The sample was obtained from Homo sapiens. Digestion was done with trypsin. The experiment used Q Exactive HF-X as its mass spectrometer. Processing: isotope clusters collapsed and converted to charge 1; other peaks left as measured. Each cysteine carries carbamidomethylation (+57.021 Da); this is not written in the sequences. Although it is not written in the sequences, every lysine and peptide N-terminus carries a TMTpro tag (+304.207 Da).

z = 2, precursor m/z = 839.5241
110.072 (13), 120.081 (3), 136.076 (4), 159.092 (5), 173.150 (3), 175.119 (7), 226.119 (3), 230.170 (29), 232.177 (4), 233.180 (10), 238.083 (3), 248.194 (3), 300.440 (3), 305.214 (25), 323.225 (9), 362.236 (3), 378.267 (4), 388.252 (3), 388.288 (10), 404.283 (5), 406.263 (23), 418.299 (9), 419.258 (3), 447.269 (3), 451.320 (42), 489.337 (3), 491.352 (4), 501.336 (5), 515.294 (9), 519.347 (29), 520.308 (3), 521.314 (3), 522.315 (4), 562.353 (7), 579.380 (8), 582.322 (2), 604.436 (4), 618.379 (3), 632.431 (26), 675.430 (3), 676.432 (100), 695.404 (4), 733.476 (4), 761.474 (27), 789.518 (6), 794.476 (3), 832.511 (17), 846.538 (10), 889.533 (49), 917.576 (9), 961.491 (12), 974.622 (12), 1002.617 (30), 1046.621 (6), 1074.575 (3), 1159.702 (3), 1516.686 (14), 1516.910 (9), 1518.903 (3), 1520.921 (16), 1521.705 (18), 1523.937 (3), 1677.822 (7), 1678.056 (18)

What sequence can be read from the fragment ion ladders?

With a charge of 2+, the precursor at m/z 839.5241 amounts to 1677.034 Da as a neutral molecule.

y ladder, read from the C-terminal end, beginning with water plus a proton (19.018):
y1 451.320: +432.302 = K(+304.21)
y2 579.380: +128.060 = Q
y3 676.432: +97.052 = P
y4 789.518: +113.086 = L/I
y5 846.538: +57.020 = G
y6 917.576: +71.038 = A
y7 1046.621: +129.045 = E
y8 1159.702: +113.081 = L/I
Last y ion to whole peptide (MH+): 518.34 = perhaps L/I + T, after taking off the terminal +304.21 (order unknown)

Take a proton (1.007) as the start and read the b series from the N-terminus:
b1 406.263: +405.256 = T with the terminal +304.21
b2 519.347: +113.084 = L/I
b3 632.431: +113.084 = L/I
b4 761.474: +129.043 = E
b5 832.511: +71.037 = A
b6 889.533: +57.022 = G
b7 1002.617: +113.084 = L/I
What remains between the final b ion and the whole peptide (MH+, less water)? 657.41 = a gap, not read here

Calculated mass 1677.032 Da; matched peptide TLIEAGLPQK. Telling L from I takes more than these masses.

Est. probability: 0.99
Labelled peaks:
- 451.320: y(1)
- 579.380: y(2)
- 676.432: y(3)
- 789.518: y(4)
- 846.538: y(5)
- 917.576: y(6)
- 1046.621: y(7)
- 1159.702: y(8)
- 406.263: b(1)
- 519.347: b(2)
- 632.431: b(3)
- 761.474: b(4)
- 832.511: b(5)
- 889.533: b(6)
- 1002.617: b(7)
- 562.353: y(2)-NH3
- 515.294: y(7)-NH3++
- 501.336: b(2)-H2O
- 378.267: a(1)
- 491.352: a(2)
- 604.436: a(3)
- 733.476: a(4)
- 974.622: a(7)
- 226.119: int PQ
- 305.214: intact tag